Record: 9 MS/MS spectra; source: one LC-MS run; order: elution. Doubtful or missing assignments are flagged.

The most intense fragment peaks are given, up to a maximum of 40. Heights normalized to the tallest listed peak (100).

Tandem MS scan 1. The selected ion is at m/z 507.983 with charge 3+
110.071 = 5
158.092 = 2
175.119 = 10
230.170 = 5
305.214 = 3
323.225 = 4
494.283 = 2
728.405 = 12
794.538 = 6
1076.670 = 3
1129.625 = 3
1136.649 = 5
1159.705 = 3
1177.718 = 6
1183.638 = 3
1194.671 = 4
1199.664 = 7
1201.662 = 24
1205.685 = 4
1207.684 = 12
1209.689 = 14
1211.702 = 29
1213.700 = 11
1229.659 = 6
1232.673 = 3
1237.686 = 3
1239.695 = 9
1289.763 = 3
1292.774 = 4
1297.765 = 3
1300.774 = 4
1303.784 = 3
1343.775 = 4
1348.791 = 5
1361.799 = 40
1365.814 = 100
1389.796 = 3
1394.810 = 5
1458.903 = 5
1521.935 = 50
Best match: (+304.21)-GK(+304.21)PQGTVAR
ID confidence: 0.75
Next best: none
Peaks accounted for:
110.071 = 5 [?]
158.092 = 2 [y1-NH3]
175.119 = 10 [y1]
230.170 = 5 [?]
305.214 = 3 [intact tag]
323.225 = 4 [?]
494.283 = 2 [?]
728.405 = 12 [y7]
794.538 = 6 [b2]
1076.670 = 3 [b5]
1129.625 = 3 [?]
1136.649 = 5 [?]
1159.705 = 3 [b6-H2O]
1177.718 = 6 [b6]
1183.638 = 3 [?]
1194.671 = 4 [?]
1199.664 = 7 [?]
1201.662 = 24 [?]
1205.685 = 4 [?]
1207.684 = 12 [?]
1209.689 = 14 [?]
1211.702 = 29 [?]
1213.700 = 11 [?]
1229.659 = 6 [?]
1232.673 = 3 [?]
1237.686 = 3 [?]
1239.695 = 9 [?]
1289.763 = 3 [?]
1292.774 = 4 [?]
1297.765 = 3 [?]
1300.774 = 4 [?]
1303.784 = 3 [?]
1343.775 = 4 [?]
1348.791 = 5 [?]
1361.799 = 40 [?]
1365.814 = 100 [?]
1389.796 = 3 [?]
1394.810 = 5 [?]
1458.903 = 5 [?]
1521.935 = 50 [precursor]

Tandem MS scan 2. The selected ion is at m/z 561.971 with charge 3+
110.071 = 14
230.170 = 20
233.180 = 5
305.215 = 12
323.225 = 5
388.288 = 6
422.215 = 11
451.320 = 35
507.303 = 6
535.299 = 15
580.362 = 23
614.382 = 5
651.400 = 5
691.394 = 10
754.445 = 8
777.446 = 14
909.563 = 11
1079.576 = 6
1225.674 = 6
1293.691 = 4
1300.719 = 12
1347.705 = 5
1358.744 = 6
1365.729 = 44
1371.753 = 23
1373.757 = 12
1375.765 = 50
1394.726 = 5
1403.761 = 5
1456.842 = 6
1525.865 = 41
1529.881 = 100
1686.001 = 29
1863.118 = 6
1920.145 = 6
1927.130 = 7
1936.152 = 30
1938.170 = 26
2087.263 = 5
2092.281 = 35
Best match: NGLHLPQDTQEK(+304.21)
ID confidence: 0.90
Next best: none
Formula: C66[13C]7H119N19[15N]2O24
Calculated mass: 1682.8912 Da
Intensity explained: 19%
Bonds covered: 4 of 11
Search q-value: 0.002
Peaks accounted for:
110.071 = 14 [immonium H]
230.170 = 20 [?]
233.180 = 5 [?]
305.215 = 12 [intact tag]
323.225 = 5 [?]
388.288 = 6 [?]
422.215 = 11 [b4]
451.320 = 35 [y1]
507.303 = 6 [a5]
535.299 = 15 [b5]
580.362 = 23 [y2]
614.382 = 5 [?]
651.400 = 5 [?]
691.394 = 10 [y3-NH3]
754.445 = 8 [?]
777.446 = 14 [?]
909.563 = 11 [?]
1079.576 = 6 [?]
1225.674 = 6 [?]
1293.691 = 4 [?]
1300.719 = 12 [?]
1347.705 = 5 [?]
1358.744 = 6 [?]
1365.729 = 44 [?]
1371.753 = 23 [?]
1373.757 = 12 [?]
1375.765 = 50 [?]
1394.726 = 5 [?]
1403.761 = 5 [?]
1456.842 = 6 [?]
1525.865 = 41 [?]
1529.881 = 100 [?]
1686.001 = 29 [?]
1863.118 = 6 [?]
1920.145 = 6 [?]
1927.130 = 7 [?]
1936.152 = 30 [?]
1938.170 = 26 [?]
2087.263 = 5 [?]
2092.281 = 35 [?]

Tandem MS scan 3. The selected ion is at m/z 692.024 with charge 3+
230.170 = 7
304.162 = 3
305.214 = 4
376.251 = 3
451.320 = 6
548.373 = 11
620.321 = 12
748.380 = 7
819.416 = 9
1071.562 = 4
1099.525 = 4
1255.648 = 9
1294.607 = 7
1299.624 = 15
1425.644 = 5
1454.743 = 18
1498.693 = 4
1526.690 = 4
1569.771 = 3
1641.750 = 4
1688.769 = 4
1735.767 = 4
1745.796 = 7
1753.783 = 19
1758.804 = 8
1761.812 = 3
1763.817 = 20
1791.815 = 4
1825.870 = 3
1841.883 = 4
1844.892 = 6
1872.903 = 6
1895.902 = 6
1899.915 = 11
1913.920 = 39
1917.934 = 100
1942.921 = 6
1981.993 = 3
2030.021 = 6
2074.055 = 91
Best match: (+304.21)-AEDGAAPSPSSETPK(+304.21) with a sodium ion in place of a proton (+21.982 Da); the site is not settled
ID confidence: 0.90
Next best: none
Peaks accounted for:
230.170 = 7 [?]
304.162 = 3 [?]
305.214 = 4 [intact tag]
376.251 = 3 [b1]
451.320 = 6 [y1]
548.373 = 11 [y2]
620.321 = 12 [b3]
748.380 = 7 [b5]
819.416 = 9 [b6]
1071.562 = 4 [y7]
1099.525 = 4 [?]
1255.648 = 9 [y9]
1294.607 = 7 [?]
1299.624 = 15 [?]
1425.644 = 5 [b12]
1454.743 = 18 [y12]
1498.693 = 4 [a13]
1526.690 = 4 [b13]
1569.771 = 3 [y13]
1641.750 = 4 [?]
1688.769 = 4 [?]
1735.767 = 4 [?]
1745.796 = 7 [?]
1753.783 = 19 [?]
1758.804 = 8 [?]
1761.812 = 3 [?]
1763.817 = 20 [?]
1791.815 = 4 [?]
1825.870 = 3 [?]
1841.883 = 4 [?]
1844.892 = 6 [?]
1872.903 = 6 [?]
1895.902 = 6 [?]
1899.915 = 11 [?]
1913.920 = 39 [?]
1917.934 = 100 [?]
1942.921 = 6 [?]
1981.993 = 3 [?]
2030.021 = 6 [?]
2074.055 = 91 [precursor]

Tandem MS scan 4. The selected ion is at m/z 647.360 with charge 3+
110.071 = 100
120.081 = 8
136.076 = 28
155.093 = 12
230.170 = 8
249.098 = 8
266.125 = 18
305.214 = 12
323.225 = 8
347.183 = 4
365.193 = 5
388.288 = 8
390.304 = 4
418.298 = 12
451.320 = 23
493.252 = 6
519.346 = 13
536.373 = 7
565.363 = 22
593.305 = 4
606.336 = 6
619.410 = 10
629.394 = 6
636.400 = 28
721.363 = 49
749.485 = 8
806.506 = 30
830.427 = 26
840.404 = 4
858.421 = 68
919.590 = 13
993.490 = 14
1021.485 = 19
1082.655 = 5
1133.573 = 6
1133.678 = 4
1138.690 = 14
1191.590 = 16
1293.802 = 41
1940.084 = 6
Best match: HQVQIDHYLGLANK(+304.21)
ID confidence: 0.99
Next best: none
Formula: C81[13C]7H139N23[15N]2O24
Calculated mass: 1939.0600 Da
Intensity explained: 75%
Bonds covered: 12 of 13
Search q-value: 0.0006
Peaks accounted for:
110.071 = 100 [immonium H]
120.081 = 8 [?]
136.076 = 28 [immonium Y]
155.093 = 12 [?]
230.170 = 8 [?]
249.098 = 8 [b2-NH3]
266.125 = 18 [b2]
305.214 = 12 [intact tag]
323.225 = 8 [?]
347.183 = 4 [b3-H2O]
365.193 = 5 [b3]
388.288 = 8 [?]
390.304 = 4 [?]
418.298 = 12 [?]
451.320 = 23 [y1]
493.252 = 6 [b4]
519.346 = 13 [?]
536.373 = 7 [?]
565.363 = 22 [y2]
593.305 = 4 [?]
606.336 = 6 [b5]
619.410 = 10 [?]
629.394 = 6 [?]
636.400 = 28 [y3]
721.363 = 49 [b6]
749.485 = 8 [y4]
806.506 = 30 [y5]
830.427 = 26 [a7]
840.404 = 4 [b7-H2O]
858.421 = 68 [b7]
919.590 = 13 [y6]
993.490 = 14 [a8]
1021.485 = 19 [b8]
1082.655 = 5 [y7]
1133.573 = 6 [?]
1133.678 = 4 [?]
1138.690 = 14 [?]
1191.590 = 16 [b10]
1293.802 = 41 [?]
1940.084 = 6 [?]

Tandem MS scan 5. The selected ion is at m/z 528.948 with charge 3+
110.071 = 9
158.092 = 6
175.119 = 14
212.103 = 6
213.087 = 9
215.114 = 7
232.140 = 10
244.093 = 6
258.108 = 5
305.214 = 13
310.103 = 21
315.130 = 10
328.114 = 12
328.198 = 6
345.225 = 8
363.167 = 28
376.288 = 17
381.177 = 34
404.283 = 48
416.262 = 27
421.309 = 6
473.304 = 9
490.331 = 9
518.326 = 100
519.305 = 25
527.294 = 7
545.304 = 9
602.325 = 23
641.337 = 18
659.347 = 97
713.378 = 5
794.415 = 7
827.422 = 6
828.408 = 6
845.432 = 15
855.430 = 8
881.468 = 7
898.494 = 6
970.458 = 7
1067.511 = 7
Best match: (+304.21)-VNPDD(-18.01)VGGEALGR
ID confidence: 0.60
Next best: (+304.21)-VNPD(-18.01)DVGGEALGR (0.05)
Peaks accounted for for the first candidate:
110.071 = 9 [?]
158.092 = 6 [y1-NH3]
175.119 = 14 [y1]
212.103 = 6 [NP internal]
213.087 = 9 [PD internal]
215.114 = 7 [y2-NH3]
232.140 = 10 [y2]
244.093 = 6 [GGE internal]
258.108 = 5 [GEA internal]
305.214 = 13 [intact tag]
310.103 = 21 [PDD(-18.01) internal]
315.130 = 10 [GGEA internal]
328.114 = 12 [?]
328.198 = 6 [y3-NH3]
345.225 = 8 [y3]
363.167 = 28 [?]
376.288 = 17 [a1]
381.177 = 34 [?]
404.283 = 48 [b1]
416.262 = 27 [y4]
421.309 = 6 [?]
473.304 = 9 [?]
490.331 = 9 [a2]
518.326 = 100 [b2]
519.305 = 25 [?]
527.294 = 7 [y5-H2O]
545.304 = 9 [y5]
602.325 = 23 [y6]
641.337 = 18 [y7-H2O]
659.347 = 97 [y7]
713.378 = 5 [b4-NH3]
794.415 = 7 [?]
827.422 = 6 [b5]
828.408 = 6 [?]
845.432 = 15 [?]
855.430 = 8 [y9]
881.468 = 7 [?]
898.494 = 6 [?]
970.458 = 7 [y10]
1067.511 = 7 [y11]

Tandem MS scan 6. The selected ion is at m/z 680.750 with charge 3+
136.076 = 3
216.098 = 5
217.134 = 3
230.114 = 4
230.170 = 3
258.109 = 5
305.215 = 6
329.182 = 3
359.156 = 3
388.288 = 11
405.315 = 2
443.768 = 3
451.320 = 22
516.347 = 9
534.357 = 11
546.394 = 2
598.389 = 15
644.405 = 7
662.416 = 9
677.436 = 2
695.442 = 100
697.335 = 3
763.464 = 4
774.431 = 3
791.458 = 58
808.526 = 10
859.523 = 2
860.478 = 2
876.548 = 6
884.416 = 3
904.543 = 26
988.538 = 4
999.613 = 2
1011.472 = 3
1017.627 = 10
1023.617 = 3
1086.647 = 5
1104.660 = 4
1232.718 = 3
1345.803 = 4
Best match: K(+304.21)TQEILSQLPFK(+304.21)
ID confidence: 0.85
Next best: (+304.21)-KTQEILSQLPFK(+304.21) (0.15)
Formula: C82[13C]14H160N18[15N]4O25
Calculated mass: 2039.2276 Da
Intensity explained: 89%
Bonds covered: 10 of 11
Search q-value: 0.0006
Peaks accounted for for the first candidate:
136.076 = 3 [?]
216.098 = 5 [SQ internal]
217.134 = 3 [?]
230.114 = 4 [TQ internal]
230.170 = 3 [?]
258.109 = 5 [QE internal]
305.215 = 6 [intact tag]
329.182 = 3 [LSQ internal]
359.156 = 3 [TQE internal]
388.288 = 11 [?]
405.315 = 2 [a1]
443.768 = 3 [b5-H2O++]
451.320 = 22 [y1]
516.347 = 9 [b2-H2O]
534.357 = 11 [b2]
546.394 = 2 [?]
598.389 = 15 [y2]
644.405 = 7 [b3-H2O]
662.416 = 9 [b3]
677.436 = 2 [?]
695.442 = 100 [y3]
697.335 = 3 [?]
763.464 = 4 [a4]
774.431 = 3 [b4-NH3]
791.458 = 58 [b4]
808.526 = 10 [y4]
859.523 = 2 [?]
860.478 = 2 [?]
876.548 = 6 [a5]
884.416 = 3 [?]
904.543 = 26 [b5]
988.538 = 4 [?]
999.613 = 2 [b6-H2O]
1011.472 = 3 [?]
1017.627 = 10 [b6]
1023.617 = 3 [y6]
1086.647 = 5 [b7-H2O]
1104.660 = 4 [b7]
1232.718 = 3 [b8]
1345.803 = 4 [b9]

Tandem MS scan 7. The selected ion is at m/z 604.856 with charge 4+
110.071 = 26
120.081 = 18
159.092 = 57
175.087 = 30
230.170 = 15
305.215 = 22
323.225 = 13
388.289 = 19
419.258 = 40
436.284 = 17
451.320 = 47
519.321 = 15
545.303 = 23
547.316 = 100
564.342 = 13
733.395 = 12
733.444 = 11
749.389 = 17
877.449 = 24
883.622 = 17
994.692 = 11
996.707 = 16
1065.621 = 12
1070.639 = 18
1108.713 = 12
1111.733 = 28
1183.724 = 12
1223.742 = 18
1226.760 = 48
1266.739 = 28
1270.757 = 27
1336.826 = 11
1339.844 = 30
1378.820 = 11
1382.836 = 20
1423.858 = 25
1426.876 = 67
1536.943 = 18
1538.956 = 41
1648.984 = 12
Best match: (+304.21)-NQW(+15.99)QLSLDDLK(+304.21)K(+304.21)
ID confidence: 0.75
Next best: none
Peaks accounted for:
110.071 = 26 [?]
120.081 = 18 [?]
159.092 = 57 [immonium W]
175.087 = 30 [?]
230.170 = 15 [?]
305.215 = 22 [intact tag]
323.225 = 13 [?]
388.289 = 19 [?]
419.258 = 40 [b1]
436.284 = 17 [?]
451.320 = 47 [y1]
519.321 = 15 [a2]
545.303 = 23 [?]
547.316 = 100 [b2]
564.342 = 13 [?]
733.395 = 12 [?]
733.444 = 11 [?]
749.389 = 17 [b3]
877.449 = 24 [b4]
883.622 = 17 [y2]
994.692 = 11 [?]
996.707 = 16 [y3]
1065.621 = 12 [?]
1070.639 = 18 [?]
1108.713 = 12 [?]
1111.733 = 28 [y4]
1183.724 = 12 [?]
1223.742 = 18 [?]
1226.760 = 48 [y5]
1266.739 = 28 [?]
1270.757 = 27 [?]
1336.826 = 11 [?]
1339.844 = 30 [y6]
1378.820 = 11 [?]
1382.836 = 20 [?]
1423.858 = 25 [?]
1426.876 = 67 [y7]
1536.943 = 18 [?]
1538.956 = 41 [?]
1648.984 = 12 [?]

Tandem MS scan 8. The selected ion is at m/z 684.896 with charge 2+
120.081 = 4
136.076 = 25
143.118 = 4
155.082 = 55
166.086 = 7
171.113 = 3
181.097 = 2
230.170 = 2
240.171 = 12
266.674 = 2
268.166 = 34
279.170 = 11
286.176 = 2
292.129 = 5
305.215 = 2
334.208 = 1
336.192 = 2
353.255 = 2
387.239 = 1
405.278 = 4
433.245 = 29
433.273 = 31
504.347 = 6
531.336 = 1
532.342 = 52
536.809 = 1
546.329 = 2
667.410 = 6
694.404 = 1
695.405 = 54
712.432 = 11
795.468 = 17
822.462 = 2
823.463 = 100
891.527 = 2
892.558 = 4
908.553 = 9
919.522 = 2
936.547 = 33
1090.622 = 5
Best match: (+304.21)-QVYQLPGLF
ID confidence: 0.99
Next best: none
Formula: C60[13C]7H102N12[15N]2O16
Calculated mass: 1367.7774 Da
Intensity explained: 91%
Bonds covered: 8 of 8
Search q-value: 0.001
Peptide ends: one end was not made by the enzyme
Peaks accounted for:
120.081 = 4 [immonium F]
136.076 = 25 [immonium Y]
143.118 = 4 [GL-CO internal]
155.082 = 55 [PG internal]
166.086 = 7 [y1]
171.113 = 3 [GL internal]
181.097 = 2 [?]
230.170 = 2 [?]
240.171 = 12 [?]
266.674 = 2 [?]
268.166 = 34 [LPG internal]
279.170 = 11 [y2]
286.176 = 2 [?]
292.129 = 5 [YQ internal]
305.215 = 2 [intact tag]
334.208 = 1 [?]
336.192 = 2 [y3]
353.255 = 2 [?]
387.239 = 1 [?]
405.278 = 4 [a1]
433.245 = 29 [y4]
433.273 = 31 [b1]
504.347 = 6 [a2]
531.336 = 1 [?]
532.342 = 52 [b2]
536.809 = 1 [?]
546.329 = 2 [y5]
667.410 = 6 [a3]
694.404 = 1 [?]
695.405 = 54 [b3]
712.432 = 11 [?]
795.468 = 17 [a4]
822.462 = 2 [?]
823.463 = 100 [b4]
891.527 = 2 [?]
892.558 = 4 [?]
908.553 = 9 [a5]
919.522 = 2 [b5-NH3]
936.547 = 33 [b5]
1090.622 = 5 [b7]

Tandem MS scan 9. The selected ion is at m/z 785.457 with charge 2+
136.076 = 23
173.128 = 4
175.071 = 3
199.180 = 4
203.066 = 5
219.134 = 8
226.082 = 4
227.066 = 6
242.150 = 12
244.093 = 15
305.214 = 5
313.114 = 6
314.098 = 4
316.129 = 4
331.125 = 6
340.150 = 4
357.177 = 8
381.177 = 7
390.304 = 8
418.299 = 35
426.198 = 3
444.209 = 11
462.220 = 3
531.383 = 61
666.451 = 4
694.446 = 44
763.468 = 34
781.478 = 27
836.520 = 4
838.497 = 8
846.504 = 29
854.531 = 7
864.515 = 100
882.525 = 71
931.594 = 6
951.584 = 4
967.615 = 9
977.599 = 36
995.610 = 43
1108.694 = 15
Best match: (+304.21)-IIYSTLLQN(+0.98)SI
ID confidence: 0.90
Next best: (+304.21)-IIYSTLLQ(+0.98)NSI (0.10)
Formula: C66[13C]7H121N13[15N]2O22
Calculated mass: 1568.8986 Da
Intensity explained: 87%
Bonds covered: 8 of 10
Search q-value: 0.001
Peaks accounted for for the first candidate:
136.076 = 23 [immonium Y]
173.128 = 4 [?]
175.071 = 3 [N(+0.98)S-CO internal]
199.180 = 4 [?]
203.066 = 5 [N(+0.98)S internal]
219.134 = 8 [y2]
226.082 = 4 [?]
227.066 = 6 [?]
242.150 = 12 [LQ internal]
244.093 = 15 [QN(+0.98) internal]
305.214 = 5 [intact tag]
313.114 = 6 [QN(+0.98)S-H2O internal]
314.098 = 4 [?]
316.129 = 4 [?]
331.125 = 6 [QN(+0.98)S internal]
340.150 = 4 [?]
357.177 = 8 [LQN(+0.98) internal]
381.177 = 7 [?]
390.304 = 8 [a1]
418.299 = 35 [b1]
426.198 = 3 [?]
444.209 = 11 [y4-H2O]
462.220 = 3 [y4]
531.383 = 61 [b2]
666.451 = 4 [a3]
694.446 = 44 [b3]
763.468 = 34 [b4-H2O]
781.478 = 27 [b4]
836.520 = 4 [?]
838.497 = 8 [?]
846.504 = 29 [?]
854.531 = 7 [a5]
864.515 = 100 [b5-H2O]
882.525 = 71 [b5]
931.594 = 6 [?]
951.584 = 4 [?]
967.615 = 9 [a6]
977.599 = 36 [b6-H2O]
995.610 = 43 [b6]
1108.694 = 15 [b7]

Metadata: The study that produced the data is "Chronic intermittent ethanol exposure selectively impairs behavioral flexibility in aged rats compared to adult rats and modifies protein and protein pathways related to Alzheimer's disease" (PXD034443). The material is from Rattus norvegicus. Sample details: material: hippocampus; time: young adult (8 weeks old at start); tmt mix: ethanol gavage and water gavage rats; fraction: 12. Digestion protease: trypsin. Measurements were performed with Q Exactive HF as the instrument.